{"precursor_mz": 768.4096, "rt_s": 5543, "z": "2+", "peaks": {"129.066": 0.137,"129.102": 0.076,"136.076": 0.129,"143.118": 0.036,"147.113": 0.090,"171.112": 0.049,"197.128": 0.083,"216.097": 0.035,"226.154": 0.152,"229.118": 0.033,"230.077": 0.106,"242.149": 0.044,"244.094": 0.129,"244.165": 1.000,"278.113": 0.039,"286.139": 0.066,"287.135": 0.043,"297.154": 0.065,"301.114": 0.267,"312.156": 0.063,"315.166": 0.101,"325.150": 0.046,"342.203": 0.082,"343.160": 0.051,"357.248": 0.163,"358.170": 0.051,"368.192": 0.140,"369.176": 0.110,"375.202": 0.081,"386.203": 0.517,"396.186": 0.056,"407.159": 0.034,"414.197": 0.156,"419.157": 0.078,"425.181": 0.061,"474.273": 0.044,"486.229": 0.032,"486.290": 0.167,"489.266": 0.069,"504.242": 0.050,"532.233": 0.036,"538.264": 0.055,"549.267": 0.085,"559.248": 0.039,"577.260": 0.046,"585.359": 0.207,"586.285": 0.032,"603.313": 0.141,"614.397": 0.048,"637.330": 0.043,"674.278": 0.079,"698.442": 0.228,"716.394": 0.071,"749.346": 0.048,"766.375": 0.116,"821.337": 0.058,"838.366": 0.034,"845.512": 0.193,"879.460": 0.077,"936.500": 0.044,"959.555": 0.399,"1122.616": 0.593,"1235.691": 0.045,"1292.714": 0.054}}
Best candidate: AGDGLYNFIVEIPK - 0.99
Explained intensity: 79%; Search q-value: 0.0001; From protein: inorganic diphosphatase (AXG93_2210s1200, A0A176VZA4); Protein positions: 549-562; Order not fixed by the main ion series: A1-G2
Identified fragments: {"b2": 129.066, "y1-H2O": 129.102, "immonium Y": 136.076, "int. GL-CO": 143.118, "y1": 147.113, "int. GL": 171.112, "a3": 216.097, "y2-H2O": 226.154, "int. VE": 229.118, "int. GDG": 230.077, "b3": 244.094, "y2": 244.165, "int. YN": 278.113, "int. DGL": 286.139, "b4": 301.114, "int. IVE": 342.203, "int. GDGL": 343.160, "y3": 357.248, "int. NFI": 375.202, "a5": 386.203, "b5-H2O": 396.186, "b5": 414.197, "int. YNF": 425.181, "int. NFIV": 474.273, "y4": 486.290, "int. FIVE": 489.266, "int. LYNF": 538.264, "a6": 549.267, "b6-H2O": 559.248, "b6": 577.260, "y5": 585.359, "b7-NH3": 674.278, "y6": 698.442, "b8-NH3": 821.337, "b8": 838.366, "y7": 845.512, "y8": 959.555, "y9": 1122.616, "y10": 1235.691, "y11": 1292.714}

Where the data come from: Organism of origin: Marchantia polymorpha. Experimental condition: run type: fraction series; material: thallus with rhizoids; pooled conditions: Tak-1, Tak-2, Mpfer-1, Mpmri-1; extract: strong cation exchange fractionation; fraction: SCX fraction 5. The enzyme used for digestion was trypsin. MS2 spectra: HCD, acquired on Q Exactive Plus.